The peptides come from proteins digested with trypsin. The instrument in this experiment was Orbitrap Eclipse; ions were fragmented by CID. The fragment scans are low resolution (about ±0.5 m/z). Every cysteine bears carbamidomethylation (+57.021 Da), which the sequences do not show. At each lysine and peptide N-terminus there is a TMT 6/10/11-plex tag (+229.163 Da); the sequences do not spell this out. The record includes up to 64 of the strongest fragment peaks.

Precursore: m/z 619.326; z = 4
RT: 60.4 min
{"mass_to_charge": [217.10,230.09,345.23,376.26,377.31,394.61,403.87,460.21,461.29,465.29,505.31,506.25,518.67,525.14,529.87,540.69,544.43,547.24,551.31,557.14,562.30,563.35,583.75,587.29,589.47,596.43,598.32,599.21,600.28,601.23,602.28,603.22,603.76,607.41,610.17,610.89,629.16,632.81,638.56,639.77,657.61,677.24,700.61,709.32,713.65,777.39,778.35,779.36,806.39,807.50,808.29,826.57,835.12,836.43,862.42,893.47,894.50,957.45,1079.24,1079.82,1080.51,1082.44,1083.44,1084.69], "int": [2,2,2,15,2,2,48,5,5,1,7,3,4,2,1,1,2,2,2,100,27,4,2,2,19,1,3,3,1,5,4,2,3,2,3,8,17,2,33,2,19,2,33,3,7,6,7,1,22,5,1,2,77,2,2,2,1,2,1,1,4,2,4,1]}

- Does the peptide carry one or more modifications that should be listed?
  Yes, the peptide carries oxidation on M10.

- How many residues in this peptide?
  It has 17 residues.

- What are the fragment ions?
  y1+	376.26
y2+	505.31
y3+	562.30
y4+	709.32
y5+	806.39
y5++	403.87
y6++	461.29
b11++	777.39
b12++	835.12
b12+++	557.14
b14+++	638.56
b15+++	657.61
b16+++	700.61
b8++ or b13+++	589.47
y1+ isotope	377.31
y2+ isotope	506.25
y3+ isotope	563.35
y5+ isotope	807.50

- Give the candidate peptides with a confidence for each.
  DRLHLQGQTM(+15.99)QDPFGEK, probability 0.99